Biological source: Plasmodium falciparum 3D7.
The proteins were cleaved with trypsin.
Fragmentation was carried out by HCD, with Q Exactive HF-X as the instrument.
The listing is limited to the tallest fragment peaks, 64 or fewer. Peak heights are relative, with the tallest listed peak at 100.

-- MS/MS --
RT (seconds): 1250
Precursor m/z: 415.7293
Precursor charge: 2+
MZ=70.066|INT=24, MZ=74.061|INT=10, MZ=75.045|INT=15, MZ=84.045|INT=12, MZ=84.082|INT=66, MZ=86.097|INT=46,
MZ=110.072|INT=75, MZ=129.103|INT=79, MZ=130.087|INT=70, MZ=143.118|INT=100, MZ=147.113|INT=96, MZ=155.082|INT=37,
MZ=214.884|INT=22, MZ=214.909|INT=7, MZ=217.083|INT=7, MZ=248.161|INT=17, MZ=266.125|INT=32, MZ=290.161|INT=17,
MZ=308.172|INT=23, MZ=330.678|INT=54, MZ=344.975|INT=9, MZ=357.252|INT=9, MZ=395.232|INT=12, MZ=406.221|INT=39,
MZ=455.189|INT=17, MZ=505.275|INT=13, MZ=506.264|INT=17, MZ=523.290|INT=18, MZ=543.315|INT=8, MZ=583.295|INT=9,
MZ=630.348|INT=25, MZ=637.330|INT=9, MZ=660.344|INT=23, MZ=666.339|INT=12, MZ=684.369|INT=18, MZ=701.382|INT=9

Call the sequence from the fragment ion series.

The precursor is at m/z 415.7293, its charge is 2+, and its neutral mass is 829.444 Da.

From the C-terminus, the y series, with water plus one proton (19.018) as its origin:
y1 147.113: +128.095 = K
y2 248.161: +101.048 = T
y3 395.232: +147.071 = F
y4 523.290: +128.058 = Q
y5 660.344: +137.054 = H
What is left from the last y ion to MH+: 170.11 = a gap consistent with A + V, or G + L/I

b ladder from the N-terminus, baseline proton = 1.007:
b ion 308.172: +307.165 = unidentified residues
b ion 583.295: +275.123 = a gap consistent with F + Q, or K + M(+15.99)
Mass difference, last b ion to MH+ minus H2O: 229.15 = a gap consistent with K + T

That gives [170.11]HQFTK; these steps do not settle the rest.

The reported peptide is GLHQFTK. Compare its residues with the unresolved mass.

- GL: calculated 170.106, observed 170.11
Total: 829.445 Da calculated, 829.444 Da from the precursor.

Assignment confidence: 99%
Labelled peaks: 74.061 -> Imm-T, 84.045 -> Imm-Q-NH3, 84.082 -> Imm-K-NH3, 86.097 -> Imm-L/I, 110.072 -> Imm-H, 129.103 -> y1-H2O, 130.087 -> y1-NH3, 143.118 -> a2, 147.113 -> y1, 248.161 -> y2, 266.125 -> internal-HQ, 290.161 -> b3-H2O, 308.172 -> b3, 330.678 -> y5(2+), 395.232 -> y3, 505.275 -> y4-H2O, 506.264 -> y4-NH3, 523.290 -> y4, 583.295 -> b5, 660.344 -> y5, 666.339 -> b6-H2O